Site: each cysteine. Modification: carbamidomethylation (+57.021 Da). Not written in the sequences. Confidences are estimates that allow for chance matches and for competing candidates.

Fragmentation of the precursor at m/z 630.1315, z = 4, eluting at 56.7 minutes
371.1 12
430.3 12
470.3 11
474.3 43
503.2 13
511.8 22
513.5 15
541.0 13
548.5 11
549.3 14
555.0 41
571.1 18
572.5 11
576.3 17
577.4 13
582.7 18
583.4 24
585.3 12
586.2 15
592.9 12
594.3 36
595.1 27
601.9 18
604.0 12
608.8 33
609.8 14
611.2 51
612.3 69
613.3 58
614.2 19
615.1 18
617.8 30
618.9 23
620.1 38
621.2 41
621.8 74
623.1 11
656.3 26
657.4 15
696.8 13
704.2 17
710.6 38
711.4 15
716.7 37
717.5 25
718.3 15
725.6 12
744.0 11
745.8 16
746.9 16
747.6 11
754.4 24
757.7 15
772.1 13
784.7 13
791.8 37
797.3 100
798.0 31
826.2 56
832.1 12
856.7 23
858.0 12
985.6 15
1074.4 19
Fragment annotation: y4 (430.3) | y6 (656.3) | y9 (985.6) | y14(2+) (746.9) | y16(2+) (826.2) | y21(2+) (1074.4) | y21(3+) (716.7) | y23(3+) (797.3) | b3 (371.1) | b14(2+) (710.6) | b5 or b16(3+) (555.0) | y6 13C (657.4)
Best candidate: KELPSALKSALSGHLETVILGLLK [99%]
Formula: C115H201N29O33
Calculated mass: 2516.4942 Da
Matched intensity: 25%
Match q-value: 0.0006
Protein: Annexin A2 (Anxa2, P07356)
Organism: Mus musculus
Residues whose order the peaks leave open: E2-L3, P4-K8, S9-A10, L11-H14, E16-V18, G21-K24

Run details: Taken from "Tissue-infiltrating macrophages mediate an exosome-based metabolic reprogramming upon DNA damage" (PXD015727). The sample under study is from Mus musculus. The study asks how persistent DNA damage in macrophages lacking the ERCC1-XPF repair endonuclease drives extracellular vesicle secretion and systemic metabolic changes. For proteomics, conditioned serum-free media from Ercc1-deficient (Er1F/-) and control (Er1F/+) bone marrow-derived macrophages were separated by SDS-PAGE. Each lane was cut into gel slices and analysed by label-free LC-MS/MS. Experimental condition: run type: fraction series; material: bone marrow-derived macrophage conditioned medium; medium: serum-free medium; time: 24 hours culture; extract: SDS-PAGE gel slices, in-gel trypsin digest. The digesting enzyme was trypsin. The instrument used was LTQ Orbitrap. Fragments were measured at unit resolution, so match them within 0.5 m/z.